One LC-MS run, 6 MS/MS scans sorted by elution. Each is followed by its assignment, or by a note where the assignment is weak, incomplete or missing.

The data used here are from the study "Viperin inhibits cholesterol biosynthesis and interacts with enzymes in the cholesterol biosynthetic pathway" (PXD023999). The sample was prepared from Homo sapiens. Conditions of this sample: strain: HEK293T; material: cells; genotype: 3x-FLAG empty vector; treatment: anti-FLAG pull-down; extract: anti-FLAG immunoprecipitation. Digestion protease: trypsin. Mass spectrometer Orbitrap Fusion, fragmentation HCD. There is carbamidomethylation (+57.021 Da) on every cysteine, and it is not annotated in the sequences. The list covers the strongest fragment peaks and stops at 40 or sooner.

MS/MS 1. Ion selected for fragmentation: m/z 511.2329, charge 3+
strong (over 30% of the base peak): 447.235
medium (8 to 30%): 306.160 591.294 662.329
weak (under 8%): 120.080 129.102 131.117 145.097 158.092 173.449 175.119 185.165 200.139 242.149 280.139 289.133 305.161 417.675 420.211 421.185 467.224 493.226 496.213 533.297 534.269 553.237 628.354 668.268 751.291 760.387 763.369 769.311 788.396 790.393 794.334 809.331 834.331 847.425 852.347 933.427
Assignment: unidentified

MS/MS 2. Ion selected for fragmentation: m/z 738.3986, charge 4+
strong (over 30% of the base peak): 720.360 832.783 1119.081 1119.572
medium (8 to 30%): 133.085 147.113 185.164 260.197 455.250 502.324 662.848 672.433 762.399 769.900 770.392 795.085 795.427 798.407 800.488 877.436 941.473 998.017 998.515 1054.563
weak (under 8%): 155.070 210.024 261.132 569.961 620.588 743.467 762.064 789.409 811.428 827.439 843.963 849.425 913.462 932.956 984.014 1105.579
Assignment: no confident match

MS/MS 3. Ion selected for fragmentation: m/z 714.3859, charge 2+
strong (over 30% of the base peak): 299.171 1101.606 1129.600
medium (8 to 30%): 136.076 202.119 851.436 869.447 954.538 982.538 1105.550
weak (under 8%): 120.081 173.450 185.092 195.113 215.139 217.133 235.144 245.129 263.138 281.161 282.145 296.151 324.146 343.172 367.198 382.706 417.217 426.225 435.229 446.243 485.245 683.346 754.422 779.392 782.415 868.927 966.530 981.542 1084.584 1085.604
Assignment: unassigned

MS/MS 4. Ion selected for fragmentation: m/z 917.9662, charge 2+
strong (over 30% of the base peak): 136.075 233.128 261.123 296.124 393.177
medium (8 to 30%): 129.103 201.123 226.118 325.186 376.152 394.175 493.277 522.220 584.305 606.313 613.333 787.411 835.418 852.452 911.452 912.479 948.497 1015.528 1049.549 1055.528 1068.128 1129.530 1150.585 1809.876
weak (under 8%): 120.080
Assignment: no reliable match

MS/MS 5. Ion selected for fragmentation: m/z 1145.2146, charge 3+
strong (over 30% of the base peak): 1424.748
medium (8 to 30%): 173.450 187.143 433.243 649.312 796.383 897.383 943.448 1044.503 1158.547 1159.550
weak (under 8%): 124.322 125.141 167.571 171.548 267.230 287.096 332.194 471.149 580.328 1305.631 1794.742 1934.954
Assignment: unassigned

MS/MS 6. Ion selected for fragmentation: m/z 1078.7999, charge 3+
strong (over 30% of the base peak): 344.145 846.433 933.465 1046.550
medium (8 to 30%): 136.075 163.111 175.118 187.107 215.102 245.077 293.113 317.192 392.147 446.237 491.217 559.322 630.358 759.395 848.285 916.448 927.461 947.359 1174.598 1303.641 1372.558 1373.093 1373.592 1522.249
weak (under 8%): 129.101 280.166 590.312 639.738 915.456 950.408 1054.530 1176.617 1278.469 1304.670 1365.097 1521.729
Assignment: unknown